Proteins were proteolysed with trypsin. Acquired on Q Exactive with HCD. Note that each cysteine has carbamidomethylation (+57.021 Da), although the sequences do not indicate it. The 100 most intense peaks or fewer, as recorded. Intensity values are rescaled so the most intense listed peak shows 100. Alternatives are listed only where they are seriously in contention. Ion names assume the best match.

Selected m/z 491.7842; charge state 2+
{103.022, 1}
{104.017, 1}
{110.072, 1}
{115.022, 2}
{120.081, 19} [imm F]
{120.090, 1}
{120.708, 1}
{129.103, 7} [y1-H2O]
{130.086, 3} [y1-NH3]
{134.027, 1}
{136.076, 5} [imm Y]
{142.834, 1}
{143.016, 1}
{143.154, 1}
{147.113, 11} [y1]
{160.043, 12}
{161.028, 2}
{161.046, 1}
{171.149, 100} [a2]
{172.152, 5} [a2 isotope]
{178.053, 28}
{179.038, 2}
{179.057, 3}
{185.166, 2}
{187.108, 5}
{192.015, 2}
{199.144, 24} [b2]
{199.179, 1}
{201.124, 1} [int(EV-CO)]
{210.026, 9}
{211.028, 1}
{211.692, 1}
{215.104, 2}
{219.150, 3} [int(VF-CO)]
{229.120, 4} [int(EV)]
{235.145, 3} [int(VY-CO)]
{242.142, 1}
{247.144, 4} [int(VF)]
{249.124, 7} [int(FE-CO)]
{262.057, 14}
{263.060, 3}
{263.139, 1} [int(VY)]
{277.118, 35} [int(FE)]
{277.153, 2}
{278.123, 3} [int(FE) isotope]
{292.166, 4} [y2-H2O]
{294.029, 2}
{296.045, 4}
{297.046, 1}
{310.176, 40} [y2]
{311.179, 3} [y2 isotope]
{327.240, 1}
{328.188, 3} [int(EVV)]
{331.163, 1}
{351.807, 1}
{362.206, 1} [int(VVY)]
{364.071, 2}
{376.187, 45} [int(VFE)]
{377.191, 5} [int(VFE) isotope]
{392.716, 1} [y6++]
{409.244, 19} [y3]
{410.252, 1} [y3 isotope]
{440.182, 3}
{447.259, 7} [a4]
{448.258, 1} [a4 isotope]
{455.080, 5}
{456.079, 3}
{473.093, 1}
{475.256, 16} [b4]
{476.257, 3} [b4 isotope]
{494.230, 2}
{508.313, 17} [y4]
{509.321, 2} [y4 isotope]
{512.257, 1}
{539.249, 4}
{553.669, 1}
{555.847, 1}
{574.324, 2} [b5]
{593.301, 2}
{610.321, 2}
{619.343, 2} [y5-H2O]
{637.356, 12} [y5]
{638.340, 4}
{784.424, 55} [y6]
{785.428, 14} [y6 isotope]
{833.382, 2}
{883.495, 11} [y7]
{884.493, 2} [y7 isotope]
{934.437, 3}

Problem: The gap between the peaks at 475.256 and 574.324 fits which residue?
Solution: Taking the difference yields 99.068, in agreement with valine (V), residue mass 99.068.

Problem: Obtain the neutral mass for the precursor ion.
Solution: In daltons, 981.554, from (m/z − 1.00728) × 2.

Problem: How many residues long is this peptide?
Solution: Peptide length = 8 residues.

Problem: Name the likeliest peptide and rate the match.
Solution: VVFEVVYK
Estimated probability: 99%